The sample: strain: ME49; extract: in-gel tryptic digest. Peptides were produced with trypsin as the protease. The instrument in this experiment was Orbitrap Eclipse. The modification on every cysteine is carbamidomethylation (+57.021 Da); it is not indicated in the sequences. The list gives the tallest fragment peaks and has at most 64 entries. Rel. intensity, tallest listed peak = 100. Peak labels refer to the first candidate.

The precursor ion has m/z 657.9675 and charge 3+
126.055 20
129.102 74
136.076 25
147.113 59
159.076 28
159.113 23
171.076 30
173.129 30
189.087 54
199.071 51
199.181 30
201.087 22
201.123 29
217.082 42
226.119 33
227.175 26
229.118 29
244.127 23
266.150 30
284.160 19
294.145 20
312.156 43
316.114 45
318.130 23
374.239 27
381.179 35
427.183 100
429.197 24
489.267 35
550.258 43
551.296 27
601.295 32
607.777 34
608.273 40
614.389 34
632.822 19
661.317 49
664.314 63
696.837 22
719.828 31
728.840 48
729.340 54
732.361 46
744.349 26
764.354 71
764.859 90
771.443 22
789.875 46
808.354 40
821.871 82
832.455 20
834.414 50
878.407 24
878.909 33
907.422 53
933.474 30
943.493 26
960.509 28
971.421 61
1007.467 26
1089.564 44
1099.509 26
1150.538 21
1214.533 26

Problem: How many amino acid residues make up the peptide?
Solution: 17 residues.

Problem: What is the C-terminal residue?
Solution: Lysine, K.

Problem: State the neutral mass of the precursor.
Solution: Evaluating 3 × (m/z − 1.00728) gives 1970.881 Da.

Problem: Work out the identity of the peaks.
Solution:
m/z 147.11: y1 +K
m/z 374.24: y3 +NI
m/z 489.27: y4 +D
m/z 661.32: y6 +GD
m/z 808.35: y7 +M[Oxidation]
m/z 971.42: y8 +Y
m/z 1099.51: y9 +K
m/z 550.26: y9++
m/z 1214.53: y10 +D
m/z 607.78: y10++
m/z 664.31: y11++ +L
m/z 728.84: y12++ +E
m/z 764.35: y13++ +A
m/z 821.87: y14++ +D
m/z 878.41: y15++ +L
m/z 217.08: b2 +ES
m/z 129.10: y1-H2O
m/z 744.35: y7-CH4SO
m/z 907.42: y8-CH4SO
m/z 1150.54: y10-CH4SO
m/z 696.84: y12-CH4SO++
m/z 719.83: y12-H2O++
m/z 199.07: b2-H2O
m/z 312.16: b3-H2O
m/z 427.18: b4-H2O
m/z 189.09: a2
m/z 173.13: int(SL-CO)
m/z 201.09: int(AE)
m/z 201.12: int(SL)
m/z 229.12: int(LD)
m/z 316.11: int(DAE)
m/z 429.20: int(LDAE)
m/z 136.08: imm(Y)
m/z 608.27: y10++ 13C
m/z 729.34: y12++ 13C
m/z 764.86: y13++ 13C
m/z 878.91: y15++ 13C

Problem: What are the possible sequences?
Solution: ESLDAELDKYM[Oxidation]GDDNIK [0.99]

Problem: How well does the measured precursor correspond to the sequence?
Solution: Using the theoretical m/z of 657.9666, one obtains an error of +1.4 ppm.

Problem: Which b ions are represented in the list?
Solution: b2.